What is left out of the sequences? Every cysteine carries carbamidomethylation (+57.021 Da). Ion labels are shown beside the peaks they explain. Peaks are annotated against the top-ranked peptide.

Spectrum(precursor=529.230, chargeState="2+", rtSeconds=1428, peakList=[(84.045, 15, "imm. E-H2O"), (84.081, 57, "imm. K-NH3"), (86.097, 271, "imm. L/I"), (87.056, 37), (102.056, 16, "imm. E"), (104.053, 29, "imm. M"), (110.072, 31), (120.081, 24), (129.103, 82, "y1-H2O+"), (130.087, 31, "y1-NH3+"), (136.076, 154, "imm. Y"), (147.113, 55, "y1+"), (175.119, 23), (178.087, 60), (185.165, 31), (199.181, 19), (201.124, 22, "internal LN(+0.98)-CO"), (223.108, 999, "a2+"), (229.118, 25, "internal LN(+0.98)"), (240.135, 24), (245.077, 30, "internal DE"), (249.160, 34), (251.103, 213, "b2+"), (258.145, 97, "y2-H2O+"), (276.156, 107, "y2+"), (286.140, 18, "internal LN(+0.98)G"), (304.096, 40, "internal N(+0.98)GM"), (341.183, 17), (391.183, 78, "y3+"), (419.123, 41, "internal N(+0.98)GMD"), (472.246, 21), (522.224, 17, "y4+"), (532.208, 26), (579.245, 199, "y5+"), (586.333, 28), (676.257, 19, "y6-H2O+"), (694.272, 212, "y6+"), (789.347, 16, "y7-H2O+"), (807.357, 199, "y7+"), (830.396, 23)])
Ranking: {"SYLN(+0.98)GMDEK": 0.99}
Modified residues: deamidation on N4; Calculated monoisotopic mass: 1056.4434 Da; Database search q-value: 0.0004

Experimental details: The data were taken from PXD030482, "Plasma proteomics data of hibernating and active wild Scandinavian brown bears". The sample analysed here came from Ursus arctos arctos. The sample: material: blood plasma (EDTA); extract: 50K MWCO filter permeate. Proteolysis: trypsin. Tandem mass spectra were obtained on Q Exactive HF by means of HCD fragmentation.